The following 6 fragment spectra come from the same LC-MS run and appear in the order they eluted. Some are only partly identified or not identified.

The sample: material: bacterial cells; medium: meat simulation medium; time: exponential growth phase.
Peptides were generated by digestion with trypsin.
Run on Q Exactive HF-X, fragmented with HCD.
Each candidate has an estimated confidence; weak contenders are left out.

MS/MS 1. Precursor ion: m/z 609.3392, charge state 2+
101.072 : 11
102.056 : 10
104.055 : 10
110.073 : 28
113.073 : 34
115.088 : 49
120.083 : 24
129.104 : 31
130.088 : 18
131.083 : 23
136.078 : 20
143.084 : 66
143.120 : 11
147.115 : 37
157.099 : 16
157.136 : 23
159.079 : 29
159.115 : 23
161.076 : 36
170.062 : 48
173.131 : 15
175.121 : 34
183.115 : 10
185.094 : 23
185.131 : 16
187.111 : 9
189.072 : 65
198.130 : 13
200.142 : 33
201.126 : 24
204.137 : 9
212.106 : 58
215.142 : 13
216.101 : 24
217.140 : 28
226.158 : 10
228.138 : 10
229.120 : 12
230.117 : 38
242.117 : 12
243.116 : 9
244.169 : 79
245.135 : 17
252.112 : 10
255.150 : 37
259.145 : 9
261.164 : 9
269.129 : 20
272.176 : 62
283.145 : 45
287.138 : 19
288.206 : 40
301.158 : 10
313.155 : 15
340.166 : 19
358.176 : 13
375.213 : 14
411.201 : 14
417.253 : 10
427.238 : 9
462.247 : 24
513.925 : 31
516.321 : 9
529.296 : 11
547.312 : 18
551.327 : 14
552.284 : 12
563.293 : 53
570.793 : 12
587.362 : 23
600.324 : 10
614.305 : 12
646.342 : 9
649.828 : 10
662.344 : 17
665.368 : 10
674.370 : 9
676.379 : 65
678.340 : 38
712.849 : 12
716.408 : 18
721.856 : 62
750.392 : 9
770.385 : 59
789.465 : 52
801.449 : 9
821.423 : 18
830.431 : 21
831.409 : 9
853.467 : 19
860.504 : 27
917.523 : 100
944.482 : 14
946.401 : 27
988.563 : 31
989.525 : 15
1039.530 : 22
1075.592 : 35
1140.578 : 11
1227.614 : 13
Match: AASAGALITSMPK
Certainty: very high
Monoisotopic mass: 1216.6486 Da; Precursor mass error: +12.5 ppm; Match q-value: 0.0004; Measured neutral mass: 1216.664 Da
Ion assignments: immonium M 104.055 | a(2) 115.088 | y(1)-H2O 129.104 | y(1)-NH3 130.088 | b(2) 143.084 | y(1) 147.115 | b(3)-H2O 212.106 | internal SAG 216.101 | y(2)-H2O 226.158 | b(3) 230.117 | y(2) 244.169 | b(4)-H2O 283.145 | internal ASAG 287.138 | b(4) 301.158 | b(5)-H2O 340.166 | b(5) 358.176 | y(3) 375.213 | b(6)-H2O 411.201 | y(4) 462.247 | y(11)-H2O++ 529.296 | y(5) 563.293 | y(6) 676.379 | y(7) 789.465 | y(8) 860.504 | y(9) 917.523 | y(10) 988.563 | y(11) 1075.592

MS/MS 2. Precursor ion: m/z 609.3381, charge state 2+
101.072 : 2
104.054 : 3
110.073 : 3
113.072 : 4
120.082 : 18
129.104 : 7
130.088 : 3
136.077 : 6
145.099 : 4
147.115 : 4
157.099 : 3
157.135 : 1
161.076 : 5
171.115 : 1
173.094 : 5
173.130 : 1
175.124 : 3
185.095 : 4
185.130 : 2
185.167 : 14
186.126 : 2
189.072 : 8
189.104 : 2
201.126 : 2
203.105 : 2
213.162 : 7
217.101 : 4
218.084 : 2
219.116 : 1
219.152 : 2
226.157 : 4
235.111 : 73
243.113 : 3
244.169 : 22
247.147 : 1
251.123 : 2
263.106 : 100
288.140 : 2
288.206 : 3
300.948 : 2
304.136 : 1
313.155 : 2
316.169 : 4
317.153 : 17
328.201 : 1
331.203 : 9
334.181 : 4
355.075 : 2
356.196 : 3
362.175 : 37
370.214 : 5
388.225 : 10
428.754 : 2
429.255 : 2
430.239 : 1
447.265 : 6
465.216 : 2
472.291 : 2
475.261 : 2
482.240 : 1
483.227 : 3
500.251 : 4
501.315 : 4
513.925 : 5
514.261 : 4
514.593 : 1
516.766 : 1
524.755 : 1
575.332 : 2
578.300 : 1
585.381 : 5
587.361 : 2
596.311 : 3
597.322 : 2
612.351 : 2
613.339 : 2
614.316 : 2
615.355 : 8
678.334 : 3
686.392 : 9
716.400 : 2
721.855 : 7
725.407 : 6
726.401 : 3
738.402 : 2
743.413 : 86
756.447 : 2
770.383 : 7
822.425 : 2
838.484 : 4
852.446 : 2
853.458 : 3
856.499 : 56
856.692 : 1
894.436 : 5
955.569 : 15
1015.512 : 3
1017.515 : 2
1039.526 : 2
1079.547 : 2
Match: N(+0.98)FVLGANIGSPK
Certainty: very high
Monoisotopic mass: 1216.6452 Da; Precursor mass error: +13.5 ppm; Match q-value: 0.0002; Measured neutral mass: 1216.662 Da
Ion assignments: immonium F 120.082 | y(1)-H2O 129.104 | y(1)-NH3 130.088 | y(1) 147.115 | internal SP-CO 157.099 | internal LG 171.115 | internal SP 185.095 | internal VL-CO 185.167 | internal VL 213.162 | internal FV-CO 219.152 | y(2)-H2O 226.157 | a(2) 235.111 | internal GAN 243.113 | y(2) 244.169 | internal FV 247.147 | b(2) 263.106 | y(3) 331.203 | a(3) 334.181 | internal LGAN 356.196 | b(3) 362.175 | y(4)-H2O 370.214 | y(4) 388.225 | y(9)++ 428.754 | a(4) 447.265 | b(4) 475.261 | y(5) 501.315 | y(6) 615.355 | y(7) 686.392 | y(8)-H2O 725.407 | y(8) 743.413 | y(9)-H2O 838.484 | y(9) 856.499 | y(10) 955.569

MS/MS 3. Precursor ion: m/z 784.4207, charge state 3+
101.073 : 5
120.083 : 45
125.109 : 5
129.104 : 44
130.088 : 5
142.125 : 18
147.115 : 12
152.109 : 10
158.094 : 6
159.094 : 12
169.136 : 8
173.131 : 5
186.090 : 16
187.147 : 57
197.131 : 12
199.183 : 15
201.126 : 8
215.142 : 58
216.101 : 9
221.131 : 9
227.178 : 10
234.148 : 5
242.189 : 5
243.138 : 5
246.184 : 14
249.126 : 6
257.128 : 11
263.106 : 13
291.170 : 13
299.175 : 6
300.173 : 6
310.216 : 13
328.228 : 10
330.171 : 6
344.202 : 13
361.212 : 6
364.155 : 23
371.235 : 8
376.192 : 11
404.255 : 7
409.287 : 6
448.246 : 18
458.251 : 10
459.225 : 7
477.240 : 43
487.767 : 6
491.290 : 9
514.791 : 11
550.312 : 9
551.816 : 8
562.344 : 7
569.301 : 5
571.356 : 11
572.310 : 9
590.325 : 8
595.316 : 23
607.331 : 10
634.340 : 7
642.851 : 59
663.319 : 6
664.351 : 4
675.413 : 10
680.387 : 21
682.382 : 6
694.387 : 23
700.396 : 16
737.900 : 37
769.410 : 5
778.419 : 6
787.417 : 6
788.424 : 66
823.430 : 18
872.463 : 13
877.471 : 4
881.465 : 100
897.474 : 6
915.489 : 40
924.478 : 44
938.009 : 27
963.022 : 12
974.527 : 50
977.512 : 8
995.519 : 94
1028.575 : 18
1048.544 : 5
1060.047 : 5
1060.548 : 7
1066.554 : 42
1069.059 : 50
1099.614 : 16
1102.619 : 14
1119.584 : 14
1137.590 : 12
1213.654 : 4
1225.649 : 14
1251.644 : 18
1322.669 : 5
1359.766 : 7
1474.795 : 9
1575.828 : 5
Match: KLESLESQLANAAATEVFSDVK at M+1
Certainty: very high
Monoisotopic mass: 2349.2064 Da; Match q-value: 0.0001; Protein match: Alanine--tRNA ligase (alaS, A0ABP2B520); Measured neutral mass: 2350.240 Da (M+1 peak)
Ion assignments: immonium Q 101.073 | immonium F 120.083 | y(1)-H2O 129.104 | y(1)-NH3 130.088 | y(1) 147.115 | b(2) 242.189 | y(2) 246.184 | internal ANA 257.128 | internal LAN 299.175 | internal LES 330.171 | y(3) 361.212 | b(3) 371.235 | internal EVF 376.192 | y(4) 448.246 | b(8)++ 458.251 | internal TEVF 477.240 | b(9)++ 514.791 | b(10)++ 550.312 | y(11)++ 569.301 | b(5) 571.356 | y(5) 595.316 | b(11)++ 607.331 | b(12)-NH3++ 634.340 | b(12)++ 642.851 | b(6)-H2O 682.382 | y(6) 694.387 | b(6) 700.396 | y(7) 823.430 | b(8)-H2O 897.474 | b(8) 915.489 | y(8) 924.478 | y(9)-H2O 977.512 | y(9) 995.519 | b(9) 1028.575 | y(10)-H2O 1048.544 | y(10) 1066.554 | b(10) 1099.614 | y(11)-H2O 1119.584 | y(11) 1137.590 | b(11) 1213.654 | y(12) 1251.644 | y(13) 1322.669

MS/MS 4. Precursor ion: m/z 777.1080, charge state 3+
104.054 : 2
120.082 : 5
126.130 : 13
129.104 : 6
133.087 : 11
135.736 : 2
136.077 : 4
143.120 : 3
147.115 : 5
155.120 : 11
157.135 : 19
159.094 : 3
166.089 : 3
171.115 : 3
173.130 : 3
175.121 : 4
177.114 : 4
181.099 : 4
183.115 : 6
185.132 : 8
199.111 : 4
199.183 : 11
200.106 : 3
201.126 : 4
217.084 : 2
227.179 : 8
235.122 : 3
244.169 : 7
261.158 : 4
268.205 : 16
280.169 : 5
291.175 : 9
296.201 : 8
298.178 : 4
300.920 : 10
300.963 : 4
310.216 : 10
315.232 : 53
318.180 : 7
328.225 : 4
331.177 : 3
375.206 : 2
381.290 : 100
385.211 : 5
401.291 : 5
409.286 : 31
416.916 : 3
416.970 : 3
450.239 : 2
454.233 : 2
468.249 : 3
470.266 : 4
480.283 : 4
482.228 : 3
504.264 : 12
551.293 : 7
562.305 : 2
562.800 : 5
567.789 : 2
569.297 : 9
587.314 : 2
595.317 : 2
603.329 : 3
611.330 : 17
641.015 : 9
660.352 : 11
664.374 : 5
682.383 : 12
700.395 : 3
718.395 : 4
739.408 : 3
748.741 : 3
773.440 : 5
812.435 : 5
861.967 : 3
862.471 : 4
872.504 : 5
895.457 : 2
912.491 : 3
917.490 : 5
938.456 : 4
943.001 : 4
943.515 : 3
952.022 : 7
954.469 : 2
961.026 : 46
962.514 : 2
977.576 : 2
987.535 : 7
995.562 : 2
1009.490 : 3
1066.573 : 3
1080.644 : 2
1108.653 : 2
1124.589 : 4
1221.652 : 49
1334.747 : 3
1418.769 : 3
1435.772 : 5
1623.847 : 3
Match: LIT(-18.01)VPTVSTTIPHDVLGVWGGGK
Certainty: very low
Alternatives: LITVPT(-18.01)VSTTIPHDVLGVWGGGK (very low)
Measured neutral mass: 2328.302 Da
Ion assignments (first sequence): y(1)-H2O 129.104 | y(1) 147.115 | immonium W 159.094 | a(2) 199.183 | b(2) 227.179 | y(3) 261.158 | internal T(-18.01)VP 280.169 | internal IT(-18.01)V 296.201 | internal VPT 298.178 | b(3) 310.216 | y(4) 318.180 | a(4) 381.290 | internal PTVS 385.211 | b(4) 409.286 | y(5) 504.264 | internal PHDVL 562.305 | y(11)++ 562.800 | y(6) 603.329 | y(12)++ 611.330 | y(7) 660.352 | y(14)++ 718.395 | y(8) 773.440 | y(16)++ 812.435 | y(17)++ 861.967 | y(17)++ M+1 862.471 | y(9) 872.504 | y(18)++ 912.491 | y(19)-H2O++ 952.022 | y(19)++ 961.026 | b(10)-H2O 977.576 | y(10) 987.535 | b(11) 1108.653 | y(11) 1124.589 | y(12) 1221.652 | y(13) 1334.747 | y(14)-NH3 1418.769 | y(14) 1435.772 | y(16) 1623.847

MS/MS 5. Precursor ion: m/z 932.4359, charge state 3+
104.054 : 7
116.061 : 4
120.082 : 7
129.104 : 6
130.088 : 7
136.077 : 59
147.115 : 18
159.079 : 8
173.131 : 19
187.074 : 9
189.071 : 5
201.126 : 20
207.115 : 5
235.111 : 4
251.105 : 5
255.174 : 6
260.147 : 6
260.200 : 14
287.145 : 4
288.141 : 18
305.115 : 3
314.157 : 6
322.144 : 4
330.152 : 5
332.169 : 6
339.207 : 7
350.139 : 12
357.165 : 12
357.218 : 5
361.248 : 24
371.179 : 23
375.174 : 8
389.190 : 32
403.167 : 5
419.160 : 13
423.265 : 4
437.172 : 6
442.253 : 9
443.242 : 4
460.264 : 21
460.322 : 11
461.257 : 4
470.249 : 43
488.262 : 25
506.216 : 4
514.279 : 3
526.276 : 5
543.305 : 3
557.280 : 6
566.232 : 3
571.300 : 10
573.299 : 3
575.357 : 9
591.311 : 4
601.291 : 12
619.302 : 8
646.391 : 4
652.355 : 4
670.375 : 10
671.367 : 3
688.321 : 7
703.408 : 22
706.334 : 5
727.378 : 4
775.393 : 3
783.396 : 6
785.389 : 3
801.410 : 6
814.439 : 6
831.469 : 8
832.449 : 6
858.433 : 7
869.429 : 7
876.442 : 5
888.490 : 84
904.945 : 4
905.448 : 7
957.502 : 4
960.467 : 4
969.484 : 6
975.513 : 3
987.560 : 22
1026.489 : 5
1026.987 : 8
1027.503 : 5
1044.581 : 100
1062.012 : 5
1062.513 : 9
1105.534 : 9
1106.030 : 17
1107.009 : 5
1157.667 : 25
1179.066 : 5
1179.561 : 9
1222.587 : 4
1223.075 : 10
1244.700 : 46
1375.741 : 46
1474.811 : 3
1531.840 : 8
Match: DAYSFSADQAGLDQAFHNMETAYIK at M+2
Certainty: very high
Monoisotopic mass: 2792.2388 Da; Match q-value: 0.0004; Measured neutral mass: 2794.286 Da (M+2 peak)
Ion assignments: immonium M 104.054 | immonium F 120.082 | y(1)-H2O 129.104 | y(1)-NH3 130.088 | immonium Y 136.077 | y(1) 147.115 | a(2) 159.079 | b(2) 187.074 | y(2) 260.200 | a(3) 322.144 | b(3) 350.139 | b(4)-H2O 419.160 | y(3) 423.265 | b(4) 437.172 | b(5)-H2O 566.232 | y(15)++ 869.429 | y(16)++ 904.945 | y(16)++ M+1 905.448 | y(17)-NH3++ 960.467 | y(8) 969.484 | y(18)++ 1026.489 | y(18)++ M+1 1026.987 | y(19)++ 1062.012 | y(19)++ M+1 1062.513 | y(20)++ 1105.534 | y(20)++ M+1 1106.030 | y(21)++ 1179.066 | y(21)++ M+1 1179.561 | y(22)++ 1222.587

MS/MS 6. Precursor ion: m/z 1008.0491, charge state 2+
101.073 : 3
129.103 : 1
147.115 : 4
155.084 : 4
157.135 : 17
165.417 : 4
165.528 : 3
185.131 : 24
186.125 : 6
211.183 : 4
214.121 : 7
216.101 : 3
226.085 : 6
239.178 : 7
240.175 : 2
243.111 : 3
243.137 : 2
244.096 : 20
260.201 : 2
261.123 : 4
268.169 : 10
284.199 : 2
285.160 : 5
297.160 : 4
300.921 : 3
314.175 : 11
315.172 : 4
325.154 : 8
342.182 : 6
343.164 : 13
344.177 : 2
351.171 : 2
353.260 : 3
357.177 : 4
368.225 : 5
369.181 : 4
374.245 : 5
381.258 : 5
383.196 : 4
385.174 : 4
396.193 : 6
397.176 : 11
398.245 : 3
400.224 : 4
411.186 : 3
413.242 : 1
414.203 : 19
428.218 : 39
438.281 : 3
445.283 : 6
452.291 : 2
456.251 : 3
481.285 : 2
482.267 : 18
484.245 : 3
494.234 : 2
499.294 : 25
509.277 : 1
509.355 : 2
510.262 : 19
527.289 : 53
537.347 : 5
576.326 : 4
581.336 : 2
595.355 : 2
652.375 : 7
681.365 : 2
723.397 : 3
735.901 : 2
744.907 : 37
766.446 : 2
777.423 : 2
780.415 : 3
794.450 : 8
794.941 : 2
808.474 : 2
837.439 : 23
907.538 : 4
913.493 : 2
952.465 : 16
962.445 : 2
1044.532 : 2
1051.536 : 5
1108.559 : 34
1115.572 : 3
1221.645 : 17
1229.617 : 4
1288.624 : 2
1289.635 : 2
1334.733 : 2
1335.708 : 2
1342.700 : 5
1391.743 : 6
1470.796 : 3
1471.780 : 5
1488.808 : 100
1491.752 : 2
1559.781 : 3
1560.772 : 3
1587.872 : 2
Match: AIENVPGLLGVDGGFMANIK
Certainty: very high
Monoisotopic mass: 2014.0557 Da; Precursor mass error: +13.8 ppm; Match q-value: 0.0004; Measured neutral mass: 2014.084 Da
Ion assignments: y(1)-H2O 129.103 | y(1) 147.115 | internal PG 155.084 | a(2) 157.135 | b(2) 185.131 | internal NV-CO 186.125 | internal NV 214.121 | internal EN-CO 216.101 | internal EN-H2O 226.085 | internal IE 243.137 | internal EN 244.096 | y(2) 260.201 | internal PGL 268.169 | internal GLL 284.199 | b(3) 314.175 | internal ENV-H2O 325.154 | internal ENV 343.164 | y(3) 374.245 | a(4) 400.224 | b(4) 428.218 | y(4) 445.283 | internal IENV 456.251 | a(5) 499.294 | b(5)-H2O 509.277 | b(5)-NH3 510.262 | b(5) 527.289 | internal PGLLGV 537.347 | y(5) 576.326 | b(7) 681.365 | y(6) 723.397 | y(15)-H2O++ 735.901 | y(15)++ 744.907 | b(8)-NH3 777.423 | y(7) 780.415 | b(8) 794.450 | y(8) 837.439 | b(9) 907.538 | y(9) 952.465 | y(10) 1051.536 | y(11) 1108.559 | y(12) 1221.645 | y(13) 1334.733 | y(14) 1391.743 | y(15)-H2O 1470.796 | y(15)-NH3 1471.780 | y(15) 1488.808 | y(16) 1587.872